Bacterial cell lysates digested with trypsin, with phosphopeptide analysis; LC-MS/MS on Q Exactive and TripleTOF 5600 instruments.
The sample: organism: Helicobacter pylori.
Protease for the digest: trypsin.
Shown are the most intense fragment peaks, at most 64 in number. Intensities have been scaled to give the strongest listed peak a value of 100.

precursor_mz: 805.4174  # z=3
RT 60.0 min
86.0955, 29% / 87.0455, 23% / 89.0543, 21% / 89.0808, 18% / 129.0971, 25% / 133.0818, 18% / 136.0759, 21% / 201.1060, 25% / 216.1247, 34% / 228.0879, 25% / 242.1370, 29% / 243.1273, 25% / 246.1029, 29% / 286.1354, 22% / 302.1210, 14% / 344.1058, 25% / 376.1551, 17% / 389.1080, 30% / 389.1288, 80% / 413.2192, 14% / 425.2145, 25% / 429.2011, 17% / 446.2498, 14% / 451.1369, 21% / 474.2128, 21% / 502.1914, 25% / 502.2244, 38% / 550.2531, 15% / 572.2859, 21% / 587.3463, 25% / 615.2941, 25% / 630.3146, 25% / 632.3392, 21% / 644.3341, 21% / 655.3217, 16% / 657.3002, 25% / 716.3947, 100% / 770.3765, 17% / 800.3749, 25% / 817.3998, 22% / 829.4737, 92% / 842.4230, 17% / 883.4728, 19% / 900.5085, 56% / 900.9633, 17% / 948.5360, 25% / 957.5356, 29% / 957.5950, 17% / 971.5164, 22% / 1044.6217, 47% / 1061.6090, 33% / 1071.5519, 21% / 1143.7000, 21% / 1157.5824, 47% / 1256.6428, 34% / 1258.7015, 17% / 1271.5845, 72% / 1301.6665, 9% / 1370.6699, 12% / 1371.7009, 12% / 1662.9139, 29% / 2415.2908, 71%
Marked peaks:
y5 587.35
y6 716.39
y7 829.47
y9 1044.62
y11 1258.70
y15 1662.91
b3 389.13
b4 502.22
b5 615.29
b11 1271.58
b12 1370.67
immonium L/I 86.10
Assignment: [Carbamidomethyl]-SEDIIHSFGIDVSKIEAVIER, 65%
Neutral mass: 2413.230 Da